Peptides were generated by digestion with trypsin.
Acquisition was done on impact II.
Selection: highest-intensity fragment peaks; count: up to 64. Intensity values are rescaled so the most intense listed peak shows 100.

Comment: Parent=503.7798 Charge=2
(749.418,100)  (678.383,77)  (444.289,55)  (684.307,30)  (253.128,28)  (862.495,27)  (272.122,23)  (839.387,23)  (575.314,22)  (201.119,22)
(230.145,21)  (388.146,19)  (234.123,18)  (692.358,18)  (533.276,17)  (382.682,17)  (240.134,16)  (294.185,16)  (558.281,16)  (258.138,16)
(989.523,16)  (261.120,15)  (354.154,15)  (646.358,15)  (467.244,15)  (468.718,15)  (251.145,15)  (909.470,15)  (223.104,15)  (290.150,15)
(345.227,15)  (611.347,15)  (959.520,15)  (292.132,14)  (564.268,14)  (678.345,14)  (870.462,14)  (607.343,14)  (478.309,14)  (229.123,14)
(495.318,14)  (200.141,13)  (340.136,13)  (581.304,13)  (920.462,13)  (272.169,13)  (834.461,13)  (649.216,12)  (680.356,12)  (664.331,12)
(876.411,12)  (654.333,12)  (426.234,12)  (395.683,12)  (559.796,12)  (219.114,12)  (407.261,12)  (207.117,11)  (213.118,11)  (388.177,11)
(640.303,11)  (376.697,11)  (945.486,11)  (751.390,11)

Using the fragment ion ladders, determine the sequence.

With a charge of 2+, the precursor at m/z 503.7798 amounts to 1005.545 Da as a neutral molecule.

y-ion ladder, read starting at the C-terminus, from H2O plus a proton (19.018):
y2 294.185: +275.167 = tentatively F + K, order unknown
y3 407.261: +113.076 = L/I
y4 478.309: +71.048 = A
y5 607.343: +129.034 = E
y6 678.383: +71.040 = A
y7 749.418: +71.035 = A
y8 862.495: +113.077 = L/I
Going from the last y ion to the whole peptide (MH+): 144.06 = tentatively G + S, order unknown

Partial sequence: <144.06>LAAEAL<275.167>. Any L could be I.

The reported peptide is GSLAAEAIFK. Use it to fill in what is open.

GS accounts for the 144.06 gap (calc. 144.053).
FK accounts for the 275.167 gap (calc. 275.163).
Calculated mass 1005.549 Da; observed 1005.545 Da.

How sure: very strong, 99%
Matched peaks:
  294.185 y2
  407.261 y3
  478.309 y4
  607.343 y5
  678.383 y6
  749.418 y7
  862.495 y8
  240.134 b3-H2O
  272.122 int(AAE)